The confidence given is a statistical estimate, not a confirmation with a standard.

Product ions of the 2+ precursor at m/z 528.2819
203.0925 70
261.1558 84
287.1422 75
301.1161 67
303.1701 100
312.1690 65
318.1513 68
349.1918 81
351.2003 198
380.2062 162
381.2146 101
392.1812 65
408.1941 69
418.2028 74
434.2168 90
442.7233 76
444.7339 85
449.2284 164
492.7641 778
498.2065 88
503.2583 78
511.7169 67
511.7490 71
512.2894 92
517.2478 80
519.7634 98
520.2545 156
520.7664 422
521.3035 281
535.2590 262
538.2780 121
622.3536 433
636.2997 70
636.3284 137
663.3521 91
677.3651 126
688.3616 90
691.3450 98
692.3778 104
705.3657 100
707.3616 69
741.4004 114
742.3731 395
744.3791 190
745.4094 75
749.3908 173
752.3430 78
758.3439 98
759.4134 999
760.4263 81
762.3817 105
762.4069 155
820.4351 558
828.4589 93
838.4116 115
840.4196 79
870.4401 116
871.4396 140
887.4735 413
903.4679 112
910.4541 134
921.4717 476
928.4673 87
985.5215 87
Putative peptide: APQHTAVGFK (confident, 99%)
Modified residues: none
Formula: C48H74N14O13
Calculated mass: 1054.5560 Da
Precursor error: -6.4 ppm
Bond coverage: 7 of 9
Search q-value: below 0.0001
Protein: 26S proteasome non-ATPase regulatory subunit 3 (PSMD3, O43242)
Position in protein: 316-325
Measured neutral mass: 1054.549 Da
Peak annotations:
- y7, 759.4134
- y9(2+), 492.7641
- y6, 622.3536
- y8, 887.4735
- y7-17, 742.3731
- y5, 521.3035
- b5, 535.2590
- y3, 351.2003
- b8-18, 744.3791
- y7(2+), 380.2062
- a7, 677.3651
- y8-17, 870.4401
- y7-18, 741.4004
- b8, 762.3817
- y6-17(2+), 303.1701
- b7, 705.3657
- precursor-17(2+), 519.7634
- b4, 434.2168
- y5(2+), 261.1558
- b5-18, 517.2478

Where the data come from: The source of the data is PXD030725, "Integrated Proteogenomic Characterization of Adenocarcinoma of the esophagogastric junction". Sample origin: Homo sapiens. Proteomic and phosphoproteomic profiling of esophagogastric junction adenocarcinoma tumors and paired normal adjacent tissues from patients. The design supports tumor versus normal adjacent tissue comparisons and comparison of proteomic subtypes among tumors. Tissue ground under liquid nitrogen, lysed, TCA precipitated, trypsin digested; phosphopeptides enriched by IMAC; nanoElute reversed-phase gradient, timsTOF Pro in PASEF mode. The digest was prepared with trypsin.